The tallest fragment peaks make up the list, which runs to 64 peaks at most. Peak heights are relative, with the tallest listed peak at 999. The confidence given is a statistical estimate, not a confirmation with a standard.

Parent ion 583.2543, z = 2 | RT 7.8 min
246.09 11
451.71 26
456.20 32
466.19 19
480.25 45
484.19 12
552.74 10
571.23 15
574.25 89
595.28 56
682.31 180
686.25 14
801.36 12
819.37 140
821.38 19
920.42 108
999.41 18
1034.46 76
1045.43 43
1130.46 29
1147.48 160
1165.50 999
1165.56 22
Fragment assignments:
y4 480.25
y5 595.28
y6 682.31
y7 819.37
y8 920.42
y9 1034.46
b2 246.09
b4 484.19
b5 571.23
b6 686.25
y7-H2O 801.36
y8-H2O++ 451.71
b4-H2O 466.19
a4 456.20
precursor-H2O++ 574.25
precursor 1165.50
Sequence: MNTHSDFASR - 99%
Mods: none
Error: -3.6 ppm
Matched intensity: 86%
Bond coverage: 6 of 9
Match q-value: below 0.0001
From protein: Glycine dehydrogenase (decarboxylating) (gcvP, B2UNH4)
Position in protein: 1-10
Order not fixed by the main ion series: F7-R10

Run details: Origin (species): Akkermansia muciniphila ATCC BAA-835. Cell pellets lysed in 8 M urea, reduced, FASP alkylation and trypsin digestion, C18 ZipTip desalting; nanoElute C18 (25 cm Aurora) separation on a timsTOF Pro in positive DDA-PASEF mode; spectral counting (NSAF) quantification. Sample details: strain: ATCC BAA-835; treatment: monoculture; medium: BHI base medium; material: cell pellet; time: 24 h. Cleaved with trypsin. Instrument = timsTOF Pro.